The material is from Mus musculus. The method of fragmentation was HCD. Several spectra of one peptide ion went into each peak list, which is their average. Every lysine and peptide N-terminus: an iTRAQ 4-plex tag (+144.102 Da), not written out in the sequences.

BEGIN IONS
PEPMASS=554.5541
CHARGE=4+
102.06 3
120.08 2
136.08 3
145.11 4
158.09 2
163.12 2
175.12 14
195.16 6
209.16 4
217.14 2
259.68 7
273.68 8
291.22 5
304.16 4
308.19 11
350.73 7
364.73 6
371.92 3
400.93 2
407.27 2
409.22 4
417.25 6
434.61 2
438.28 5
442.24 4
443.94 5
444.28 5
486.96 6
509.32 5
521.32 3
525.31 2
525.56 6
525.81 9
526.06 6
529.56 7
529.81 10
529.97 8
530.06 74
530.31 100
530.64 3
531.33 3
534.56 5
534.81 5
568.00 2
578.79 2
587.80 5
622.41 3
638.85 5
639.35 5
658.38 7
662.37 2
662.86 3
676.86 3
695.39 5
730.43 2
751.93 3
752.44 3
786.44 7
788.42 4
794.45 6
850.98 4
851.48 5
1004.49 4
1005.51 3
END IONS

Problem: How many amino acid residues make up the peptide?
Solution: Residue count: 14.

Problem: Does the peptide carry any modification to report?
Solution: Yes. On the peptide: phosphorylation on S3.

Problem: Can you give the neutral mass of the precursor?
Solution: The m/z less the proton mass (1.00728), all multiplied by 4, is 2214.187 Da.

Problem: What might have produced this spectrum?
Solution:
  KES[Phospho]IIKSEEELLER (firm)

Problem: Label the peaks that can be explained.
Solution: {"imm(E)": 102.06, "tag ion": 145.11, "y1-NH3": 158.09, "y1": 175.12, "b1^2": 209.16, "b2^2": 273.68, "y2": 304.16, "b3-H3PO4^2": 308.19, "b4-H3PO4^2": 364.73, "y3": 417.25, "prec-H3PO4^4": 530.06, "prec-H3PO4^4 isotope": 530.31, "y9^2": 638.85, "y9^2 isotope": 639.35, "y10^2": 695.39, "y11^2": 751.93, "y11^2 isotope": 752.44, "y12-H3PO4^2": 786.44, "y6": 788.42, "b10-H3PO4^2": 794.45, "y8": 1004.49, "y8 isotope": 1005.51}

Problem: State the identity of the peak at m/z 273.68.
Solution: The signal at m/z 273.68 is annotated b2^2: the first 2 residues (KE), charge 2+.

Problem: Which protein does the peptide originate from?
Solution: SH3 and PX domain-containing protein 2B (Sh3pxd2b, A2AAY5), residues 526 to 539.

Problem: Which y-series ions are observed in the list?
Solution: y1, y2, y3, y6, y8, y9, y10 and y11.

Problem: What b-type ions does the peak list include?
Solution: b1 and b2.